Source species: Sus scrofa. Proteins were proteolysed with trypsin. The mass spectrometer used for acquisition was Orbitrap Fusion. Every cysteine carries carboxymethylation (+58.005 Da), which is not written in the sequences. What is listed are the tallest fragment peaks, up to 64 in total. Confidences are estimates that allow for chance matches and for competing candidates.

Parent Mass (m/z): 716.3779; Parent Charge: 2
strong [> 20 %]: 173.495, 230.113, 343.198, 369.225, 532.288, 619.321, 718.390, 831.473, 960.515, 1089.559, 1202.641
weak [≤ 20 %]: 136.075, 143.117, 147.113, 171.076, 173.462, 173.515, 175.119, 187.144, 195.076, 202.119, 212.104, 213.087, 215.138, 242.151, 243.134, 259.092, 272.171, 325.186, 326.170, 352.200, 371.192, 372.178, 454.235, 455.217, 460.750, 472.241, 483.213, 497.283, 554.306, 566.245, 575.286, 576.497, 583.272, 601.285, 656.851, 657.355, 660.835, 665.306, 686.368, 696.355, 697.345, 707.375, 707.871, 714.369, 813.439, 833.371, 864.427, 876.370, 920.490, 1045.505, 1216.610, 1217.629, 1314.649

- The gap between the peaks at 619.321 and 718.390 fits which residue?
  It works out to 99.069, which fits valine (V) (residue mass 99.068).

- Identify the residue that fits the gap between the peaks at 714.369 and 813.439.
  Spacing 99.070 -> valine (V), residue mass 99.068.

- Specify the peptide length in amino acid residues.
  A total of 12 residues.

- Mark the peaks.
  175.119 = y1 +R; 272.171 = y2 +P; 369.225 = y3 +P; 532.288 = y4 +Y; 619.321 = y5 +S; 718.390 = y6 +V; 831.473 = y7 +I; 960.515 = y8 +E; 1089.559 = y9 +E; 1202.641 = y10 +L; 230.113 = b2 +TQ; 343.198 = b3 +L; 472.241 = b4 +E; 601.285 = b5 +E; 714.369 = b6 +I; 813.439 = b7 +V; 352.200 = y3-NH3; 656.851 = y11-H2O 2+; 212.104 = b2-H2O; 213.087 = b2-NH3; 325.186 = b3-H2O; 326.170 = b3-NH3; 454.235 = b4-H2O; 455.217 = b4-NH3; 583.272 = b5-H2O; 696.355 = b6-H2O; 697.345 = b6-NH3; 202.119 = a2; 686.368 = a6; 707.375 = precursor-H2O 2+; 707.871 = precursor-NH3 2+; 215.138 = LE-CO internal; 242.151 = QL internal; 243.134 = LE internal; 259.092 = EE internal; 371.192 = QLE internal; 372.178 = LEE internal; 136.075 = imm Y; 657.355 = y11-H2O 2+ isotope

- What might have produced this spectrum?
  TQLEEIVSYPPR, 0.99

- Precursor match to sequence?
  The theoretical value, m/z 716.3775, yields a relative error of +0.5 ppm.

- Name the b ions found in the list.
  b2, b3, b4, b5, b6 and b7.

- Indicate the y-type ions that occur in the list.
  y1, y2, y3, y4, y5, y6, y7, y8, y9 and y10.